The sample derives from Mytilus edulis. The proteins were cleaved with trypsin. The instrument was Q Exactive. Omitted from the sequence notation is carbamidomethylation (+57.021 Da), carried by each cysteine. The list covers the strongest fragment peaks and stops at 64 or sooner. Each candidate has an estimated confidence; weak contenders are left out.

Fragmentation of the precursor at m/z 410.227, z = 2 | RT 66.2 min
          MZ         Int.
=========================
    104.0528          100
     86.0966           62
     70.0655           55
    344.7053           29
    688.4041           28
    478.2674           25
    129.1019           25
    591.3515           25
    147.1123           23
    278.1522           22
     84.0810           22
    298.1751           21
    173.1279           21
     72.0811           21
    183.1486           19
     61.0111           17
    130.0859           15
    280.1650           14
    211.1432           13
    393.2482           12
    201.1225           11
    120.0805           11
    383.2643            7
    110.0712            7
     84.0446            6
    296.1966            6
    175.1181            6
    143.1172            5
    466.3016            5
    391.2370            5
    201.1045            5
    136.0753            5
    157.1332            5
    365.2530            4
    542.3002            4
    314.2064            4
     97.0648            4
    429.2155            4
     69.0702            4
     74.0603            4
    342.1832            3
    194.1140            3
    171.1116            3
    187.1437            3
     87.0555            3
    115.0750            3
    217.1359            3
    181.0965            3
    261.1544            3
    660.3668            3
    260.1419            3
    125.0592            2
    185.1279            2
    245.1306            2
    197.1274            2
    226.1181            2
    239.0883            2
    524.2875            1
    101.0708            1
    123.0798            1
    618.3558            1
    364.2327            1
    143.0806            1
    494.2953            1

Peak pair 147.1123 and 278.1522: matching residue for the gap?
The step is 131.0399; methionine (M) has residue mass 131.0405 and matches it.

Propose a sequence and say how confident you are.
MPLSIMK
Match probability: 99%

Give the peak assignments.
70.0655 -> P immonium, 84.0810 -> K-NH3 immonium, 86.0966 -> L/I immonium, 104.0528 -> M immonium, 129.1019 -> y1-H2O, 130.0859 -> y1-NH3, 147.1123 -> y1, 173.1279 -> int. LS-CO, 183.1486 -> int. PL-CO, 201.1045 -> a2, 201.1225 -> int. LS, 211.1432 -> int. PL, 217.1359 -> int. IM-CO, 245.1306 -> int. IM, 260.1419 -> y2-H2O, 278.1522 -> y2, 280.1650 -> int. PLS-H2O, 296.1966 -> int. LSI-H2O, 298.1751 -> int. PLS, 314.2064 -> int. LSI, 342.1832 -> b3, 344.7053 -> y6^2, 391.2370 -> y3, 429.2155 -> b4, 478.2674 -> y4, 524.2875 -> b5-H2O, 542.3002 -> b5, 591.3515 -> y5, 688.4041 -> y6